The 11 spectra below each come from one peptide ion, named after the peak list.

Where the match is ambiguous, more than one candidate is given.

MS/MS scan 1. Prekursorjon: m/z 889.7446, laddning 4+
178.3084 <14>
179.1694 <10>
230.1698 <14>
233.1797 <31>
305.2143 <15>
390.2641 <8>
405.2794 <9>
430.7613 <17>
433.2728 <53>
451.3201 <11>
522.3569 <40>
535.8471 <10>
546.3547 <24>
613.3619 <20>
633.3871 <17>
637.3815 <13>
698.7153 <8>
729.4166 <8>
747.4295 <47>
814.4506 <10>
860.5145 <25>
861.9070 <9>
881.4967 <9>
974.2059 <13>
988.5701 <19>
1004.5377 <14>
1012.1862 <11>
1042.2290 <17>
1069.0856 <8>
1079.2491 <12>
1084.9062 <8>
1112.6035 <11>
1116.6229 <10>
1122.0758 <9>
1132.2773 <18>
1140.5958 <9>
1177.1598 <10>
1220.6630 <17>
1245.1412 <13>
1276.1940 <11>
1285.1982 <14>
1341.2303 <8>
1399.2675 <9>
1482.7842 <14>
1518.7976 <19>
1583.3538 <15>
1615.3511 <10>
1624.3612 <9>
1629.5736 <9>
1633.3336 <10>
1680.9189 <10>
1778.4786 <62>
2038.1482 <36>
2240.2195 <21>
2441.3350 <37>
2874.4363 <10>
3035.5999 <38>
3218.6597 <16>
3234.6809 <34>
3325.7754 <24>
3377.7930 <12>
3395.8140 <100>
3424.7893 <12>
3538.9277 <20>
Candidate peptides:
- [+304.2071]-QISNLQQSISDAEQRGENALK[+304.2071]DAK[+304.2071] 99%
Assignments: y1 +K[+304.2071] at 451.32; y2 +A at 522.36; y3 +D at 637.38; y11³⁺ at 613.36; y13 +AE at 2038.15; y15 +SD at 2240.22; y16²⁺ +I at 1177.16; y17²⁺ +S at 1220.66; b1 +[+304.2071]-Q at 433.27; b2 +I at 546.35; b3 +S at 633.39; b4 +N at 747.43; b5 +L at 860.51; b6 +Q at 988.57; b7 +Q at 1116.62; b11 at 1518.80; b4-H2O at 729.42; a1 at 405.28; parent²⁺ at 1778.48; tag ion at 305.21

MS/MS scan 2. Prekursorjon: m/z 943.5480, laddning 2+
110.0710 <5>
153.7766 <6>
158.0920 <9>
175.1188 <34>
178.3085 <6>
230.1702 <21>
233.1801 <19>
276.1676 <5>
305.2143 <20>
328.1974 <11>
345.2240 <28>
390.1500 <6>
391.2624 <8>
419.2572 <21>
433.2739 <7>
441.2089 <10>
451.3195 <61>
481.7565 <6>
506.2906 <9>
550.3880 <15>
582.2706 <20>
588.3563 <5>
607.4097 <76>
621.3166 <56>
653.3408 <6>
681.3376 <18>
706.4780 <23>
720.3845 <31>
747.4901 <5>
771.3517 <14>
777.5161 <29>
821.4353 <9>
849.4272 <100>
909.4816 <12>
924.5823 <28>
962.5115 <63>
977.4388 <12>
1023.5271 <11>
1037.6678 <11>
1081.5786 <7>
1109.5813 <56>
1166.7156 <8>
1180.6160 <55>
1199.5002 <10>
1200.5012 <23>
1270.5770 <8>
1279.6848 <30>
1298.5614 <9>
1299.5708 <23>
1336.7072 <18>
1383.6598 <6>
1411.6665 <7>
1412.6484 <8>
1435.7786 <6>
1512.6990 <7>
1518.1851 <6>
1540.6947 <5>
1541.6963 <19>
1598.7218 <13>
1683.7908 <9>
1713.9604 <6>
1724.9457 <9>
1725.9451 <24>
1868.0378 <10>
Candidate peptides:
- [+304.2071]-NSDVEIFAVGVK[+304.2071] 99%
Assignments: y1 +K[+304.2071] at 451.32; y2 +V at 550.39; y3 +G at 607.41; y4 +V at 706.48; y5 +A at 777.52; y6 +F at 924.58; y7 +I at 1037.67; y8 +E at 1166.72; b1 +[+304.2071]-N at 419.26; b2 +S at 506.29; b3 +D at 621.32; b4 +V at 720.38; b5 +E at 849.43; b6 +I at 962.51; b7 +F at 1109.58; b8 +A at 1180.62; b9 +V at 1279.68; b10 +G at 1336.71; b11 +V at 1435.78; a1 at 391.26; a5 at 821.44; a7 at 1081.58; tag ion at 305.21

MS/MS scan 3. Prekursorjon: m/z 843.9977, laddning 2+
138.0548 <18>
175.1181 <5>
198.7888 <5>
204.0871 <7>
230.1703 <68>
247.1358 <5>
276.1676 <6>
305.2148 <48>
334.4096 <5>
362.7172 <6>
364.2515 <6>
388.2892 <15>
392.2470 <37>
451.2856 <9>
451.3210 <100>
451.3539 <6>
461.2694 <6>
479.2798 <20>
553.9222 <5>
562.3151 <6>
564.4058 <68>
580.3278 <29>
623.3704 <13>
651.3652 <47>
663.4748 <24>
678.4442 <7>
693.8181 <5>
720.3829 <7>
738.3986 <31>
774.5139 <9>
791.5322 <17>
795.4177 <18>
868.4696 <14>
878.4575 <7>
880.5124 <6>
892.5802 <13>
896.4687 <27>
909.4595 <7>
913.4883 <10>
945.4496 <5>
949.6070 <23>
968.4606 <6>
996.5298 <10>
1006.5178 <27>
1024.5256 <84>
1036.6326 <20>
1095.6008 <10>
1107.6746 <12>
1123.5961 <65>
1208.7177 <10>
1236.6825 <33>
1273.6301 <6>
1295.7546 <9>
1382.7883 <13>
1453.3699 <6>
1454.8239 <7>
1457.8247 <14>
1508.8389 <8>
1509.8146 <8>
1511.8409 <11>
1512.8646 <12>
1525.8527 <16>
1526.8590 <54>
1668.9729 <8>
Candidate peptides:
- [+304.2071]-SSTASGTQVLK[+304.2071] 99%
Assignments: y1 +K[+304.2071] at 451.32; y2 +L at 564.41; y3 +V at 663.47; y4 +Q at 791.53; y5 +T at 892.58; y6 +G at 949.61; y7 +S at 1036.63; y8 +A at 1107.67; y9 +T at 1208.72; y10 +S at 1295.75; b1 +[+304.2071]-S at 392.25; b2 +S at 479.28; b3 +T at 580.33; b4 +A at 651.37; b5 +S at 738.40; b6 +G at 795.42; b7 +T at 896.47; b8 +Q at 1024.53; b9 +V at 1123.60; b10 +L at 1236.68; y4-NH3 at 774.51; b2-H2O at 461.27; b3-H2O at 562.32; b5-H2O at 720.38; b7-H2O at 878.46; b8-H2O at 1006.52; a1 at 364.25; a2 at 451.29; a4 at 623.37; a7 at 868.47; a8 at 996.53; a9 at 1095.60; tag ion at 305.21

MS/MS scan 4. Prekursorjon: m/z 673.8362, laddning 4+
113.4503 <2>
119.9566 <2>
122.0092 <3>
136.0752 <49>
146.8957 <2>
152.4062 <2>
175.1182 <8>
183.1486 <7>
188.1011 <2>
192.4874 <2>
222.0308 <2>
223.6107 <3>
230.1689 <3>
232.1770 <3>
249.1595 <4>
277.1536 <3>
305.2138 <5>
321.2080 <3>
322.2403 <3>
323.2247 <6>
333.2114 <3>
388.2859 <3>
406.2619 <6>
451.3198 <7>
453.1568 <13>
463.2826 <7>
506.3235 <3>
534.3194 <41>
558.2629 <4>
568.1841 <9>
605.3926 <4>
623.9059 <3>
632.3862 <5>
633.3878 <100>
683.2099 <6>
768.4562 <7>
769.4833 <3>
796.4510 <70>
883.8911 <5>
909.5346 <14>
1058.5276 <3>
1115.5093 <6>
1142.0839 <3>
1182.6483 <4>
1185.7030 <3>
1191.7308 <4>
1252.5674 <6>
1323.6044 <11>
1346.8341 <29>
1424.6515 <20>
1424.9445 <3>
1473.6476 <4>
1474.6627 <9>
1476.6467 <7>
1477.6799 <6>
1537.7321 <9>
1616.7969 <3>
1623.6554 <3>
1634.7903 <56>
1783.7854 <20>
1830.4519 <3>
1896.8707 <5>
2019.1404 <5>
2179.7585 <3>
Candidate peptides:
- [+304.2071]-TGAVYLC[+45.9877]PLTAHK[+304.2071]DDC[+45.9877]ER 90%
Assignments: y1 +R at 175.12; y3 +C[+45.9877]E at 453.16; y4 +D at 568.18; y5 +D at 683.21; y6 +K[+304.2071] at 1115.51; y6²⁺ at 558.26; y7 +H at 1252.57; y8 +A at 1323.60; y9 +T at 1424.65; y10 +L at 1537.73; y11 +P at 1634.79; y12 +C[+45.9877] at 1783.79; y13 +L at 1896.87; b1 +[+304.2071]-T at 406.26; b2 +G at 463.28; b3 +A at 534.32; b4 +V at 633.39; b5 +Y at 796.45; b6 +L at 909.53; b7 +C[+45.9877] at 1058.53; y12-NH3²⁺ at 883.89; a3 at 506.32; a4 at 605.39; a5 at 768.46; internal YL-CO at 249.16; internal YL at 277.15; imm(Y) at 136.08; tag ion at 305.21

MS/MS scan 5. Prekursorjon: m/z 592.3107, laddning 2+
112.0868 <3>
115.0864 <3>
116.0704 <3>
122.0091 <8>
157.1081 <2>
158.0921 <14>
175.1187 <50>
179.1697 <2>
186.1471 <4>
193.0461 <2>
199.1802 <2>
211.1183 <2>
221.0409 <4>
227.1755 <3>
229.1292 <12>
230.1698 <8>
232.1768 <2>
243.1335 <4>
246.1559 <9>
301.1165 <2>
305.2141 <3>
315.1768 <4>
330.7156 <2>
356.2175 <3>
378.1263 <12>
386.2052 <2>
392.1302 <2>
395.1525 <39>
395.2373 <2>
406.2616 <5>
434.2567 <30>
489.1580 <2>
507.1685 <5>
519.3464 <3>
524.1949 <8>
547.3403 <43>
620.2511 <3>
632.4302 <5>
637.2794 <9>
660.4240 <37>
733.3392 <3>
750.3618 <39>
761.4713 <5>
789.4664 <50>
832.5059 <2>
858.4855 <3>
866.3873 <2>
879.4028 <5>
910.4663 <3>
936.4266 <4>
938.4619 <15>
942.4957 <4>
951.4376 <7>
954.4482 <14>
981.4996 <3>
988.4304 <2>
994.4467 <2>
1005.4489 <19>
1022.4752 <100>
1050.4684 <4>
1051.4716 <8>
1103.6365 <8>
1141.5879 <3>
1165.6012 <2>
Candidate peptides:
- [+304.2071]-ELIEC[+45.9877]AR 90%
Assignments: y1 +R at 175.12; y2 +A at 246.16; y3 +C[+45.9877] at 395.15; y4 +E at 524.19; y5 +I at 637.28; y6 +L at 750.36; b1 +[+304.2071]-E at 434.26; b2 +L at 547.34; b3 +I at 660.42; b4 +E at 789.47; b5 +C[+45.9877] at 938.46; y1-H2O at 157.11; y1-NH3 at 158.09; y2-NH3 at 229.13; y3-NH3 at 378.13; y4-NH3 at 507.17; y5-NH3 at 620.25; y6-NH3 at 733.34; a1 at 406.26; a2 at 519.35; a3 at 632.43; a4 at 761.47; a5 at 910.47; internal C[+45.9877]A-CO at 193.05; internal LI-CO at 199.18; internal C[+45.9877]A at 221.04; internal LI at 227.18; internal IE at 243.13; internal LIE at 356.22; internal IEC[+45.9877] at 392.13; imm(R-NH3) at 112.09; tag ion at 305.21

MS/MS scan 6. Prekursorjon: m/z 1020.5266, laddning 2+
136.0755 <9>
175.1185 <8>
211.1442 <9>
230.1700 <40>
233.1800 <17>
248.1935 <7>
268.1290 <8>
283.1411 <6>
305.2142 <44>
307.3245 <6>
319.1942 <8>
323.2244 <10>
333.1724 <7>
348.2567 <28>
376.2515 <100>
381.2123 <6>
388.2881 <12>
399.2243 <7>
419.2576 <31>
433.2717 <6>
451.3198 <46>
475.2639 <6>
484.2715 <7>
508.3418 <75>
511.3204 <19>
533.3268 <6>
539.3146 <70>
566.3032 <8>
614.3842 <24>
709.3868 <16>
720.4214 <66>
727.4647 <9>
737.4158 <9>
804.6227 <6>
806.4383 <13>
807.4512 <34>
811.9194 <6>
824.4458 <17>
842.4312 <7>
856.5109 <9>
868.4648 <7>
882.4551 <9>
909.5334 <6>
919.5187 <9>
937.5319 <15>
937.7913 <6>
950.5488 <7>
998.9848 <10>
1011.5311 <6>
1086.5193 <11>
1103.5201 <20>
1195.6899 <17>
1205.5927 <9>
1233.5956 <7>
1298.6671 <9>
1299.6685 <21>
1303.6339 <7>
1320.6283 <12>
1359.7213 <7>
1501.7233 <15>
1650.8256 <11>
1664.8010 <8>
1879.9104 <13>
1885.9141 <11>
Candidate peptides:
- [+304.2071]-AYPTSIC[+45.9877]FSPDGK[+304.2071] 90%
Assignments: y1 +K[+304.2071] at 451.32; y2 +G at 508.34; y4 +PD at 720.42; y5 +S at 807.45; y7 +C[+45.9877]F at 1103.52; y9 +SI at 1303.63; y11 +PT at 1501.72; y12 +Y at 1664.80; b1 +[+304.2071]-A at 376.25; b2 +Y at 539.31; b4 +PT at 737.42; b5 +S at 824.45; b6 +I at 937.53; b7 +C[+45.9877] at 1086.52; b8 +F at 1233.60; b9 +S at 1320.63; b5-H2O at 806.44; b6-H2O at 919.52; a1 at 348.26; a2 at 511.32; a6 at 909.53; internal PTSI at 399.22; imm(Y) at 136.08; tag ion at 305.21

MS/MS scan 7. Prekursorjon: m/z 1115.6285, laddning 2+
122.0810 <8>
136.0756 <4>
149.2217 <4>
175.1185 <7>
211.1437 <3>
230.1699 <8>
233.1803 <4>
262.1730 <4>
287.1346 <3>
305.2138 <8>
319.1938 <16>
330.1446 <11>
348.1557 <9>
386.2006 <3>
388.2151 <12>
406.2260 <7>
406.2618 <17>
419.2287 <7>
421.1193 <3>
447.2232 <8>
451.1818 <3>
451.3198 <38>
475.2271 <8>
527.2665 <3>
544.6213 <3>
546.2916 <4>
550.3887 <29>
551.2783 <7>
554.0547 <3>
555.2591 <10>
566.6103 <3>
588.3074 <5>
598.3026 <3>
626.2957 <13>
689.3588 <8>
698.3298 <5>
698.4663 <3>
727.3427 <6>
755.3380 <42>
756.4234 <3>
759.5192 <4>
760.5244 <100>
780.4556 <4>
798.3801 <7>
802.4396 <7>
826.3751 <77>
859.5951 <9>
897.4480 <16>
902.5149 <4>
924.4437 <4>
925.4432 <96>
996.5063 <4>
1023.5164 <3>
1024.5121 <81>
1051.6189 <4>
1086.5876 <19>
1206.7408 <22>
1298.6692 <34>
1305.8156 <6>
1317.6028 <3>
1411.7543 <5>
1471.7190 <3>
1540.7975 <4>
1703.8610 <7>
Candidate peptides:
- [+304.2071]-TC[+45.9877]AEAVVPSYVPIVK[+304.2071] 90%
Assignments: y1 +K[+304.2071] at 451.32; y2 +V at 550.39; y4 +PI at 760.52; y5 +V at 859.60; y8 +PSY at 1206.74; y9 +V at 1305.82; b1 +[+304.2071]-T at 406.26; b2 +C[+45.9877] at 555.26; b3 +A at 626.30; b4 +E at 755.34; b5 +A at 826.38; b6 +V at 925.44; b7 +V at 1024.51; a2 at 527.27; a3 at 598.30; a4 at 727.34; a5 at 798.38; a6 at 897.45; internal PI at 211.14; internal PSY-H2O at 330.14; internal PSY at 348.16; internal C[+45.9877]AEA at 421.12; internal VPSY at 447.22; imm(Y) at 136.08; tag ion at 305.21

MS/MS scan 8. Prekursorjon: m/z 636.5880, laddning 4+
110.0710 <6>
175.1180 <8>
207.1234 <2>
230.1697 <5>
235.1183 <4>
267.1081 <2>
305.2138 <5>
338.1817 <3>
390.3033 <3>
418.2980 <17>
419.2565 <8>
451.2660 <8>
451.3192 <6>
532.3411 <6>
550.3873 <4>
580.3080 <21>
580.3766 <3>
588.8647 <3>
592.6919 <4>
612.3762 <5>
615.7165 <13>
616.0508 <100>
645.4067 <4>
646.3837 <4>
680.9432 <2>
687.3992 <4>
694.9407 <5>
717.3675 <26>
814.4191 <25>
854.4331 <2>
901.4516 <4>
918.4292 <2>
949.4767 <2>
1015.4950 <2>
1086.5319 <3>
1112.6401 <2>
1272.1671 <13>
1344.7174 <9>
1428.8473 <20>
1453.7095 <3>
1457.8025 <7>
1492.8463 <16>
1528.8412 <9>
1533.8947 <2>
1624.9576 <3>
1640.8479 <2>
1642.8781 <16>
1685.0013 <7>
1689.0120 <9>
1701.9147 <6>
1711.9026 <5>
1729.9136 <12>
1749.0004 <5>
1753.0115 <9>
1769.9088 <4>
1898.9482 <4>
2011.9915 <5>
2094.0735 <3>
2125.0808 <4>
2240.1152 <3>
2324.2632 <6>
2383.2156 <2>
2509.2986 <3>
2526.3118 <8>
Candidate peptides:
- [+304.2071]-NLNEQGLRDIANSPHELYR 99%
Assignments: y1 +R at 175.12; y2 +Y at 338.18; y3 +L at 451.27; y4 +E at 580.31; y5 +H at 717.37; y6 +P at 814.42; y7 +S at 901.45; y8 +N at 1015.50; y9 +A at 1086.53; y14 at 1640.85; y16²⁺ +EQ at 949.48; y17 +N at 2011.99; y18 +L at 2125.08; b1 +[+304.2071]-N at 419.26; b2 +L at 532.34; b3 +N at 646.38; b9 at 1344.72; b10 +I at 1457.80; b11 +A at 1528.84; b12 +N at 1642.88; b13 +S at 1729.91; y12-NH3 at 1453.71; b13-H2O at 1711.90; a13 at 1701.91; parent²⁺ at 1272.17; imm(H) at 110.07; tag ion at 305.21

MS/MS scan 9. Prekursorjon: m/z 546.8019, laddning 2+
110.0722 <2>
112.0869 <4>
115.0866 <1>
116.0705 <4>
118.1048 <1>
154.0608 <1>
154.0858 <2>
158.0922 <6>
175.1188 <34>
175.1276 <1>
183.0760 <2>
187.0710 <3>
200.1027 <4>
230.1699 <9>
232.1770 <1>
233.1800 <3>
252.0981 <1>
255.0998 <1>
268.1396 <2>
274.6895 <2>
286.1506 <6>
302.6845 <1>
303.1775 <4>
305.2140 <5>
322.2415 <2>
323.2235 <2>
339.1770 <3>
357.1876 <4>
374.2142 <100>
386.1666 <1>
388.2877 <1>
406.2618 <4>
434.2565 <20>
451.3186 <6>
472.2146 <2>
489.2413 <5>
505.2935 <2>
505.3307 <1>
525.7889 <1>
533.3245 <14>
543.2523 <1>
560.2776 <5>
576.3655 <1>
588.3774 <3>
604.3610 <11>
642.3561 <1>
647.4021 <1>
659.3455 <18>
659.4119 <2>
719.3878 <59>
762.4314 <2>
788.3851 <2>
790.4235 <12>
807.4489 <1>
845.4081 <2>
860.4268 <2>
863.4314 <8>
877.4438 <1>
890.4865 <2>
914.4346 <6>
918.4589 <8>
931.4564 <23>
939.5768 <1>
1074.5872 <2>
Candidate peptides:
- [+304.2071]-EVADAQR 99%
Assignments: y1 +R at 175.12; y2 +Q at 303.18; y3 +A at 374.21; y4 +D at 489.24; y5 +A at 560.28; y6 +V at 659.35; b1 +[+304.2071]-E at 434.26; b2 +V at 533.32; b3 +A at 604.36; b4 +D at 719.39; b5 +A at 790.42; y1-NH3 at 158.09; y2-NH3 at 286.15; y3-NH3 at 357.19; y4-NH3 at 472.21; y5-NH3 at 543.25; a1 at 406.26; a2 at 505.33; a3 at 576.37; a5 at 762.43; internal AD at 187.07; internal AQ at 200.10; internal ADAQ at 386.17; imm(R-NH3) at 112.09; tag ion at 305.21

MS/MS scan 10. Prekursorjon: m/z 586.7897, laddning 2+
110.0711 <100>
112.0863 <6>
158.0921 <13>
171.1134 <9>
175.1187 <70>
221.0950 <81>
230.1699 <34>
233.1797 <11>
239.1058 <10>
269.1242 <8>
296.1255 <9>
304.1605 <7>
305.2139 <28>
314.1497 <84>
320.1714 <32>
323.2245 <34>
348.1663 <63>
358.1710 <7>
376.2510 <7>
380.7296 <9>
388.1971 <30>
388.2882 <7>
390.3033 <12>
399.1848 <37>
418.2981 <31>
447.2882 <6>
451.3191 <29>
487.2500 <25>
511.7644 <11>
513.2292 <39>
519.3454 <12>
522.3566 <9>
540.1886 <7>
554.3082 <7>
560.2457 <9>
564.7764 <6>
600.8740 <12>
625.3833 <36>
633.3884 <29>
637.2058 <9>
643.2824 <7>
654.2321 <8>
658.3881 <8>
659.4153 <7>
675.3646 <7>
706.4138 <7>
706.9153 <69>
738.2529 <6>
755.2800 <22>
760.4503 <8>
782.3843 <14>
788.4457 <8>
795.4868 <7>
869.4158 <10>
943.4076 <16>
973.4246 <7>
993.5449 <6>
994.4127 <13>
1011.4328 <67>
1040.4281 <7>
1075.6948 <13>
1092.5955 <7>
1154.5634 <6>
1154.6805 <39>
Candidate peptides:
- [+304.2071]-ITNC[+45.9877]SER 90%
Assignments: y1 +R at 175.12; y2 +E at 304.16; y4 +C[+45.9877]S at 540.19; y5 +N at 654.23; y6 +T at 755.28; b1 +[+304.2071]-I at 418.30; b2 +T at 519.35; b3 +N at 633.39; b4 +C[+45.9877] at 782.38; b5 +S at 869.42; y1-NH3 at 158.09; y5-NH3 at 637.21; y6-NH3 at 738.25; a1 at 390.30; imm(R-NH3) at 112.09; tag ion at 305.21

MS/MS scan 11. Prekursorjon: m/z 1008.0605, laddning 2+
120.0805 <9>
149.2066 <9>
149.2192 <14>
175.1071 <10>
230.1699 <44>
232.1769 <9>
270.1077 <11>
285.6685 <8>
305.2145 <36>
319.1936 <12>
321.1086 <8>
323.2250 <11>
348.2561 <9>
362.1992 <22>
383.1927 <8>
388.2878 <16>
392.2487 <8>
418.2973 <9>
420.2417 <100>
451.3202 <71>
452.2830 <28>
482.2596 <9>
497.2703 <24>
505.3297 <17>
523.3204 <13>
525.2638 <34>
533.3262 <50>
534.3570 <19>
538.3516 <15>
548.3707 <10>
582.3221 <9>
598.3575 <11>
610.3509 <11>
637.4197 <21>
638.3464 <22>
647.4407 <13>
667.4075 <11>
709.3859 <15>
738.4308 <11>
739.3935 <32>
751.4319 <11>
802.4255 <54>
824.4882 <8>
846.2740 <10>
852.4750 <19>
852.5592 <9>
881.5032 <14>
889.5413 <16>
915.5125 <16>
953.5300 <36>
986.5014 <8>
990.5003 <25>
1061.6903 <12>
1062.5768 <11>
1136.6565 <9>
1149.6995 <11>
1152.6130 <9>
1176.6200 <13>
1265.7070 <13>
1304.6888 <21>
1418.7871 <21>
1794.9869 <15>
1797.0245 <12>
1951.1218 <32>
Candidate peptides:
- [+304.2071]-DLPGDLFNQLM[+15.9949]K[+304.2071] 99%
Assignments: y1 +K[+304.2071] at 451.32; y2 +M[+15.9949] at 598.36; y5 +NQL at 953.53; b1 +[+304.2071]-D at 420.24; b2 +L at 533.33; b5 +PGD at 802.43; b6 +L at 915.51; b7 +F at 1062.58; b8 +N at 1176.62; b9 +Q at 1304.69; y2-CH4SO at 534.36; y3-CH4SO at 647.44; y5-CH4SO at 889.54; y7-CH4SO at 1149.70; a1 at 392.25; a2 at 505.33; internal PGD at 270.11; internal LPGD at 383.19; imm(F) at 120.08; tag ion at 305.21

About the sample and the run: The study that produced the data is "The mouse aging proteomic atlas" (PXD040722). The sample material stems from Mus musculus. Protease for the digest: trypsin. Acquisition was done on Orbitrap Fusion Lumos.